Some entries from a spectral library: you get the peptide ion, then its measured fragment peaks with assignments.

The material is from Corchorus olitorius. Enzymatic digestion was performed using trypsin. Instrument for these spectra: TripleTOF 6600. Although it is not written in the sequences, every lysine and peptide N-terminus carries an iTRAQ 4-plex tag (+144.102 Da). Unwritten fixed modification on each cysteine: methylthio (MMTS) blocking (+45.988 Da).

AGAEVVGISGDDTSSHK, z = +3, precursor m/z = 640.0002
{131.093, 4.8}
{143.120, 7.3}
{145.113, 7.3}
{171.110, 4.8} = int. GI
{188.146, 4.8}
{197.102, 4.8}
{216.167, 9.7}
{249.165, 9.7}
{253.086, 4.8}
{291.213, 14.8} = y1
{292.187, 4.8}
{344.205, 19.3} = b3
{345.252, 7.3}
{428.271, 26.7} = y2
{445.258, 18.2}
{471.240, 7.3}
{473.249, 100.0} = b4
{501.462, 9.7}
{515.304, 7.3} = y3
{544.305, 7.3}
{572.311, 79.9} = b5
{573.305, 11.4}
{584.316, 7.3} = y4-H2O
{602.340, 18.7} = y4
{602.384, 9.8}
{656.266, 7.3}
{671.384, 26.9} = b6
{703.376, 8.7} = y5
{707.288, 4.8}
{726.404, 4.8}
{727.421, 4.8}
{728.413, 65.2} = b7
{759.270, 4.8}
{760.253, 4.8}
{817.396, 2.4}
{817.448, 2.4}
{818.396, 7.3} = y6
{841.477, 4.8} = b8
{841.542, 2.4}
{891.560, 4.8}
{933.372, 2.4}
{933.430, 7.3} = y7
{975.392, 4.8}
{990.448, 2.4} = y8
{990.496, 2.4}
{1047.506, 4.8}
{1059.473, 7.3} = y9-H2O
{1076.480, 2.4}
{1076.536, 2.4}
{1077.425, 7.4}
{1077.504, 12.1} = y9
{1077.516, 16.9}
{1078.550, 2.4}
{1199.581, 2.4}
{1199.645, 2.4}
{1248.562, 2.4}
{1248.641, 2.4}
{1345.709, 1.8}
{1346.631, 1.8}
{1473.711, 1.9}
Reliability: confident, 99%